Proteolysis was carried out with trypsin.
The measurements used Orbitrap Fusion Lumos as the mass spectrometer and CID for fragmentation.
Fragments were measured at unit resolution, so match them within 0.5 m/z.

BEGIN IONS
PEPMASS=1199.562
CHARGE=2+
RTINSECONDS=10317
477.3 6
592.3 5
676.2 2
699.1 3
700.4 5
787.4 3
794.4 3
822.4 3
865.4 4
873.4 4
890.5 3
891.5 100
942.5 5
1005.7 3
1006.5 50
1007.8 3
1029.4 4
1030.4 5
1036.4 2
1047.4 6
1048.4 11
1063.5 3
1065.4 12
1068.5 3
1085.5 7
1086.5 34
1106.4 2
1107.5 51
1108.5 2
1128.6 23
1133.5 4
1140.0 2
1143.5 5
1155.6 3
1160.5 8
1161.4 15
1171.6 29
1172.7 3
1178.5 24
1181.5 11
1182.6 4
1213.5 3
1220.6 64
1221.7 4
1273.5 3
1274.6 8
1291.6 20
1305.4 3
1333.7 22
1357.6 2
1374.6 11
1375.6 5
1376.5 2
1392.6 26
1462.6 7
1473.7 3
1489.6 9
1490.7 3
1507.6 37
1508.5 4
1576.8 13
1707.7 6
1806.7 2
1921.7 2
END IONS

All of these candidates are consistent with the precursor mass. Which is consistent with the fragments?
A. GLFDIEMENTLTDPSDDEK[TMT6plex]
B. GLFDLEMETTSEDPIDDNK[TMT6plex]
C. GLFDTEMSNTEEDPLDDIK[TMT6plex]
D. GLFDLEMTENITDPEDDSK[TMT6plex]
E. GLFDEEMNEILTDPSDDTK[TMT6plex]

Candidate E, GLFDEEMNEILTDPSDDTK[TMT6plex]. Tally of matched b and y ions: 2 for A, 1 for B, 1 for C, 3 for D and 19 for E.

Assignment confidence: almost certain
Labelled peaks:
- 477.3: y2
- 592.3: y3
- 822.4: b7
- 873.4: y6-H2O
- 891.5: y6
- 1006.5: y7
- 1047.4: b9-H2O
- 1048.4: b9-NH3
- 1065.4: b9
- 1107.5: y8
- 1108.5: y8 iso1
- 1160.5: b10-H2O
- 1161.4: b10-NH3
- 1178.5: b10
- 1220.6: y9
- 1221.7: y9 iso1
- 1273.5: b11-H2O
- 1274.6: b11-NH3
- 1291.6: b11
- 1333.7: y10
- 1374.6: b12-H2O
- 1392.6: b12
- 1462.6: y11
- 1489.6: b13-H2O
- 1507.6: b13
- 1508.5: b13 iso1
- 1576.8: y12
- 1707.7: y13
- 1806.7: b16
- 1921.7: b17